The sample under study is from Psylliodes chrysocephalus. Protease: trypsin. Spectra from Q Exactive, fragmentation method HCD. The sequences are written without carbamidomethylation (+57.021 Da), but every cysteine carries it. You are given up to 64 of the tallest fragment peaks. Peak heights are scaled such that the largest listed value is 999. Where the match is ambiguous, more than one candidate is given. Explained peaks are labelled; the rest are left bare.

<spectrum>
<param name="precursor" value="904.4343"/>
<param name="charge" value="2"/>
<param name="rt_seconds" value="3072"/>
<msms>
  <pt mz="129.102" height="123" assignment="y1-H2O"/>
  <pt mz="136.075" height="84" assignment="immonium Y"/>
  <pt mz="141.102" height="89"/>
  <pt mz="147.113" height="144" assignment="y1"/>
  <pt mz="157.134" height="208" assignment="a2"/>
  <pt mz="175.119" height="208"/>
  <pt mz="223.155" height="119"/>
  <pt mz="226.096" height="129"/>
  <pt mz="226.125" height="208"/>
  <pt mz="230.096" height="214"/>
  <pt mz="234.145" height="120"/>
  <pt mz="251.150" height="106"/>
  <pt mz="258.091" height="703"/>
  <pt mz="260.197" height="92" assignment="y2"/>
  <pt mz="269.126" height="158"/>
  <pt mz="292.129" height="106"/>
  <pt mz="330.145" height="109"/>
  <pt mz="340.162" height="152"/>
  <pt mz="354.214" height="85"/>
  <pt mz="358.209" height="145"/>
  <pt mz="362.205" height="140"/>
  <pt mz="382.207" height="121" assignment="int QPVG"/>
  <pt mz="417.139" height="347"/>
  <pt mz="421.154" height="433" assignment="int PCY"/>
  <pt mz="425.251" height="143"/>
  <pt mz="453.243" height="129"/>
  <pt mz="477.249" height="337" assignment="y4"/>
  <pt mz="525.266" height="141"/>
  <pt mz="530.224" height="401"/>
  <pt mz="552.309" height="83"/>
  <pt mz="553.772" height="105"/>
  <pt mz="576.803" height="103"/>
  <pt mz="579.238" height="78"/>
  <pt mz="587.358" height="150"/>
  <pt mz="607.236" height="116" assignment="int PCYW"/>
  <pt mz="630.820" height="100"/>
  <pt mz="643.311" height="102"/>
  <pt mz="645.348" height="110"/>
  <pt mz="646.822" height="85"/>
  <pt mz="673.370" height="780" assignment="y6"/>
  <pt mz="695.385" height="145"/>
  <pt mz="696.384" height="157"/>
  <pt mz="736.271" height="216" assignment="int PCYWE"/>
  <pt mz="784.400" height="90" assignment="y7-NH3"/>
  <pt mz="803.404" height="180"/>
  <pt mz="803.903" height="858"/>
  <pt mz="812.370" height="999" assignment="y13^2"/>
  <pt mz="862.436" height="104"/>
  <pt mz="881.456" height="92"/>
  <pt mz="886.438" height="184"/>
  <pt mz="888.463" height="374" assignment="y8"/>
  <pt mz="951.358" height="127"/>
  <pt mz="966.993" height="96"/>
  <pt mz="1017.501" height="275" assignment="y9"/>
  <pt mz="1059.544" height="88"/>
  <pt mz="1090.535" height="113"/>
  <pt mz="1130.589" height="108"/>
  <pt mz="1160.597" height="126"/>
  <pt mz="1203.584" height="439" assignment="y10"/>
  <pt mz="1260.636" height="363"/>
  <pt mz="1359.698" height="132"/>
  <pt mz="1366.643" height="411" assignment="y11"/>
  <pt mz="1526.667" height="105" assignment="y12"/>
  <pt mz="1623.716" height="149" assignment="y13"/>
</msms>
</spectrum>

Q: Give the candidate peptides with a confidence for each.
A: AIPCYWESQPVGCLK
Estimated confidence: high

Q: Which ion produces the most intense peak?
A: At m/z 812.370: y13^2, corresponding to the last 13 residues (PCYWESQPVGCLK), charge 2+.